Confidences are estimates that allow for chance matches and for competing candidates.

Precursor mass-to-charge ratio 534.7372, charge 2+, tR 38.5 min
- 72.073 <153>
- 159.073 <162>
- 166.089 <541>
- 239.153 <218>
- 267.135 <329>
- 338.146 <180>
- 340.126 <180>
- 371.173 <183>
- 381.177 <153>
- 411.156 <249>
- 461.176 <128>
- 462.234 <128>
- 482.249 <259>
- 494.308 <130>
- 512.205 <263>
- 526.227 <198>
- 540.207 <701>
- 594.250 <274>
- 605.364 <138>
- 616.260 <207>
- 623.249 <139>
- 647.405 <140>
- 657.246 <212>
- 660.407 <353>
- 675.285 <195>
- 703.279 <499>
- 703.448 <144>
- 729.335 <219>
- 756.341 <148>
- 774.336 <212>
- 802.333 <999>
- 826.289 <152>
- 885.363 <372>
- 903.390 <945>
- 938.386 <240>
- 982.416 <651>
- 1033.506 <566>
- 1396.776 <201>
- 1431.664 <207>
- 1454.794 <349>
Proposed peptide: GESHEYVTF (confident)
Mods: none | Calculated mass: 1067.4560 Da | Bond coverage: 5 of 8 | Taxon: Homo sapiens | Observed mass: 1067.460 Da
Marked peaks: 166.089 (y1), 267.135 (y2), 411.156 (b4), 526.227 (precursor-17^2), 540.207 (b5), 703.279 (b6), 802.333 (b7), 885.363 (b8-18), 903.390 (b8)

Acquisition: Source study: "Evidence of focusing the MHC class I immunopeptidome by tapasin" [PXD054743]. The biological source of the sample is Homo sapiens. The sample: strain: LCL 721.220; material: B-lymphoblast cell line; genotype: HLA-B*44:05 with tapasin; extract: MHC class I immunoaffinity purified peptides, acid eluted; fraction: 6. Note that the peptides were measured with no protease digestion. These spectra were measured on TripleTOF 5600.